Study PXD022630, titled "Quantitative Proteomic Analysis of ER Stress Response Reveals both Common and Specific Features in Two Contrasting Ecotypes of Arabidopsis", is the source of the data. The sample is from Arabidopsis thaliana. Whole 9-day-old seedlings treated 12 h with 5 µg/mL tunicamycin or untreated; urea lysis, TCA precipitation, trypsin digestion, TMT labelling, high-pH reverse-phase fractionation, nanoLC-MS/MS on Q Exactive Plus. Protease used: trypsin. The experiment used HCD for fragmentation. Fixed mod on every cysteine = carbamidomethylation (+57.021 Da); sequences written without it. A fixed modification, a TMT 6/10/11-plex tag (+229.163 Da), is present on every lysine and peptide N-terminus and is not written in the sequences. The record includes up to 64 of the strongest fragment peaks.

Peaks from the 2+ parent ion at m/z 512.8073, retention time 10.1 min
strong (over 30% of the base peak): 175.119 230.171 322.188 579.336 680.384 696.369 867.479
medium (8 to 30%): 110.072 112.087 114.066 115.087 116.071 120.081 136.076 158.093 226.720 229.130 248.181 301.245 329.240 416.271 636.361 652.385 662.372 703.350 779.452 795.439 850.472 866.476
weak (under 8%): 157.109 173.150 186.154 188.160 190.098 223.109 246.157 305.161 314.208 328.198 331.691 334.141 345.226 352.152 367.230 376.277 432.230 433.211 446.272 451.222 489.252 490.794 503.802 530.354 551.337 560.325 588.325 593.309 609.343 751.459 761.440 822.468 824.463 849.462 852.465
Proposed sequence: VSYTVAR, high, 99%
Modified residues: only the fixed ones
Molecular formula: C43[13C]4H78N11[15N]O13
Theoretical neutral mass: 1023.5916 Da
Error: +8.3 ppm
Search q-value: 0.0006
Stretches of unproven order: none
Identified fragments:
immonium R-NH3 112.087
immonium Y 136.076
y1-H2O 157.109
y1-NH3 158.093
y1 175.119
y2-NH3 229.130
tag ion 230.171
y2 246.157
a1 301.245
y3-NH3 328.198
b1 329.240
int SYT-H2O 334.141
y3 345.226
int SYT 352.152
b2 416.271
y4 446.272
int SYTV 451.222
p-H2O^2 503.802
a3 551.337
b3 579.336
y5 609.343
a4 652.385
b4-H2O 662.372
b4 680.384
y6 696.369
a5 751.459
b5-H2O 761.440
b5 779.452